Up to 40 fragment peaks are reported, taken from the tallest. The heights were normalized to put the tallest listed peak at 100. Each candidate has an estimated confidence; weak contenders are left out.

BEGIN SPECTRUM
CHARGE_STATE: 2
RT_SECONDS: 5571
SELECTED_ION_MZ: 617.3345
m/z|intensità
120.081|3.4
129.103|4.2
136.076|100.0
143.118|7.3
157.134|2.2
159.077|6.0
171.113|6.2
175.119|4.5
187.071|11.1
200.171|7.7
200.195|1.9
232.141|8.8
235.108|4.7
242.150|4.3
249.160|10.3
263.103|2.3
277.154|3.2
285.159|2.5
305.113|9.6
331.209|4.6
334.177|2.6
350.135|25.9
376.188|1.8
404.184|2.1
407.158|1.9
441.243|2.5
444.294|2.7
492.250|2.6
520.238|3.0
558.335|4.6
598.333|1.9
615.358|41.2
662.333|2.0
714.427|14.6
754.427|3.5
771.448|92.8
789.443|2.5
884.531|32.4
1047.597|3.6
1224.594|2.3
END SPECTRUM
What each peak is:
175.119	y1 +R
232.141	y2 +G
331.209	y3 +V
444.294	y4 +L
558.335	y5 +N
615.358	y6 +G
714.427	y7 +V
771.448	y8 +G
884.531	y9 +L
1047.597	y10 +Y
187.071	b2 +DA
350.135	b3 +Y
520.238	b5 +LG
598.333	y6-NH3
754.427	y8-NH3
159.077	a2
143.118	internal-LG-CO
171.113	internal-LG
235.108	internal-AY
249.160	internal-YL-CO
277.154	internal-YL
334.177	internal-YLG
136.076	Y immonium
Putative peptide: DAYLGVGNLVGR
ID confidence: 0.99
Mods: none | Calculated mass: 1232.6513 Da | Precursor error: +2.5 ppm | Backbone bonds with an ion: 10 of 11 | Species: Tenebrio molitor | Precursor neutral mass: 1232.654 Da | Order not shown by the fragments: D1-A2

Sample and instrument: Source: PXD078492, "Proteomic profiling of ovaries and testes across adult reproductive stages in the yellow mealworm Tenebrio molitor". Origin (species): Tenebrio molitor. The sample: material: ovary; time: 1 days post-eclosion. Enzyme: trypsin. Spectra were recorded on Q Exactive HF using HCD fragmentation.